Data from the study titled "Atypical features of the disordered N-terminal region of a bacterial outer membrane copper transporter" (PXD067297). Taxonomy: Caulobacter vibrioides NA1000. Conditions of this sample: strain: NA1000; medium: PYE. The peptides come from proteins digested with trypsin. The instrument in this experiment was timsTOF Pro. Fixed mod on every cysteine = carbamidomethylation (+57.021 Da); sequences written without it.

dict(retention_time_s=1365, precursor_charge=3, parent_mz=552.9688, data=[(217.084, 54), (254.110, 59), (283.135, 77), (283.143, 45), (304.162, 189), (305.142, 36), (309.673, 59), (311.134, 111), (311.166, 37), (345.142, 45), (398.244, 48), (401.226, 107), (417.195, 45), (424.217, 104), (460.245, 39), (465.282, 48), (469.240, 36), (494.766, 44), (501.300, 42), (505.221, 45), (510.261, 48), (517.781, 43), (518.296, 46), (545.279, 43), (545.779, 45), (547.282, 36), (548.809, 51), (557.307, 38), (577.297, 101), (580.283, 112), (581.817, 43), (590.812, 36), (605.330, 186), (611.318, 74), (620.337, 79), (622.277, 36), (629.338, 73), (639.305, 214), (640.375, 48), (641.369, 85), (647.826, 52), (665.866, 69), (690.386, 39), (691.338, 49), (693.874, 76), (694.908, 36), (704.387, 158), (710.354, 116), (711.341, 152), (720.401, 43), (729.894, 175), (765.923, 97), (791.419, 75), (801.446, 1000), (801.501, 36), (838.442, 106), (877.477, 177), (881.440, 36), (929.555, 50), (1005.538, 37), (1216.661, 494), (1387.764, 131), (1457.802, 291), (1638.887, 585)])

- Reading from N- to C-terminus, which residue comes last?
  That is arginine (R).

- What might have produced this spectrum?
  QAAGLSEAKPVSTIER
Confidence in the match: high, 99%
Alternatives: none close

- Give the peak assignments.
  217.08 -> internal SE, 254.11 -> b3-NH3, 304.16 -> y2, 311.13 -> b4-NH3, 401.23 -> y7 2+, 424.22 -> b5-NH3, 465.28 -> y8 2+, 510.26 -> b6-H2O, 517.78 -> b11-H2O 2+, 518.30 -> y4, 605.33 -> y5, 639.31 -> b7-H2O, 693.87 -> y13 2+, 704.39 -> y6, 710.35 -> b8-H2O, 711.34 -> b8-NH3, 720.40 -> y14-H2O 2+, 801.45 -> y7, 838.44 -> b9-H2O, 929.56 -> y8, 1216.66 -> y11, 1457.80 -> y14

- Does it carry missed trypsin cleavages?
  No, none.

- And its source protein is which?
  GumN superfamily protein (CCNA_03815, A0A0H3CEF6), residues 167 to 182.

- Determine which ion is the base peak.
  At m/z 801.446 the ion is y7, which denotes the last 7 residues (PVSTIER), charge 1+.